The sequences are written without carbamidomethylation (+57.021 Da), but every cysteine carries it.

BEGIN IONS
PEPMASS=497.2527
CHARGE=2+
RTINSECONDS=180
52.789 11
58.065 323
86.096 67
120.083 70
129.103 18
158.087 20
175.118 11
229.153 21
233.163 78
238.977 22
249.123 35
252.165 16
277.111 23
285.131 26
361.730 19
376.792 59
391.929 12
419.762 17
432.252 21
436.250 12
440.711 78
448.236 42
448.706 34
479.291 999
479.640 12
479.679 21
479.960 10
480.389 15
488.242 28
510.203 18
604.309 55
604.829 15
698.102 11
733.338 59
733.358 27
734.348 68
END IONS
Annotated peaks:
ion	m/z
y1 +R	175.118
y3 +KE	432.252
y5 +GD	604.309
y6 +E	733.338
y7 2+ +F	440.711
a2	233.163
parent-H2O 2+	488.242
Imm-L/I	86.096
Imm-F	120.083
Suggested sequence: LFEGDKER (99%)
Bond coverage: 5 of 7
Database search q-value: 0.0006
Protein match: Glucose-6-phosphate isomerase (GPI, A0A9L0SXU9)
Stretches of unproven order: G4-D5, K6-E7

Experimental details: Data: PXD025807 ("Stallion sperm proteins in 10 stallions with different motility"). Taxon: Equus caballus. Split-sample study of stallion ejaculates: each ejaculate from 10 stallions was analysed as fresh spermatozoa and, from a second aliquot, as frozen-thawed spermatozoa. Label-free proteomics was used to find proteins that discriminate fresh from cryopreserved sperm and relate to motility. The sample: material: spermatozoa; method: reversed-phase UHPLC, positive ESI, Q-TOF, auto MS/MS, label-free. The sample was digested using trypsin. Fragmented by CID.